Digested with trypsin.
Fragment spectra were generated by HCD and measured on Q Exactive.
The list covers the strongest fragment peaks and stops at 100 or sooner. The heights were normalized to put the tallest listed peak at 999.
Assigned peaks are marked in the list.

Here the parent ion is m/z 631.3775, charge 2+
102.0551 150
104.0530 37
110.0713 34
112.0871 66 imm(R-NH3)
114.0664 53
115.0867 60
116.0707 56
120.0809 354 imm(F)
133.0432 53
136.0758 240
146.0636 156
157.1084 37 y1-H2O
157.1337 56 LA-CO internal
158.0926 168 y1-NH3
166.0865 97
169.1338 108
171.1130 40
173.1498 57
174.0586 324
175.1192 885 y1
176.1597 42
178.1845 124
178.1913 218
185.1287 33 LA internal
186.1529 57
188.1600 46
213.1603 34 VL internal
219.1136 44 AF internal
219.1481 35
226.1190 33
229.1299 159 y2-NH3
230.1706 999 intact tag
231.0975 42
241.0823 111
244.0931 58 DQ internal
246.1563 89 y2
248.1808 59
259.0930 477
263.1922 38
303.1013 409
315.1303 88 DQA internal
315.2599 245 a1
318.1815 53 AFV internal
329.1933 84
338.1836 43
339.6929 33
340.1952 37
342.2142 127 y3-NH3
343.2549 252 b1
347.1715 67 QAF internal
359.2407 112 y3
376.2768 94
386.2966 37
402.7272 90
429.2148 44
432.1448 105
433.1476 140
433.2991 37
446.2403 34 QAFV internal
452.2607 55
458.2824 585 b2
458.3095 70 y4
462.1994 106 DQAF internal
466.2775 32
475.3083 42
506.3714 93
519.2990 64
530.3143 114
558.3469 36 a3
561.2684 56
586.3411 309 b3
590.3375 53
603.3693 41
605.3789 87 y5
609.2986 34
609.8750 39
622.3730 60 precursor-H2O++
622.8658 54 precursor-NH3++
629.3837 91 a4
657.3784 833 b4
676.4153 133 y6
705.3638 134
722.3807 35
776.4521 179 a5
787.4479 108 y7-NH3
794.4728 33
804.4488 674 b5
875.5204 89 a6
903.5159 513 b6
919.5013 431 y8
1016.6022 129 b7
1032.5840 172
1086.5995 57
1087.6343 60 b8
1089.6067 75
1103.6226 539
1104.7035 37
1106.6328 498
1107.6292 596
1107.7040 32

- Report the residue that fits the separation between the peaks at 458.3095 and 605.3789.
  The gap comes to 147.0694. The residue that fits is phenylalanine (F), residue mass 147.0684.

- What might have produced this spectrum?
  (+229.16)-IDQAFVLAR
Conf.: high, 99%

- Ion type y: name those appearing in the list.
  y1, y2, y3, y4, y5, y6 and y8.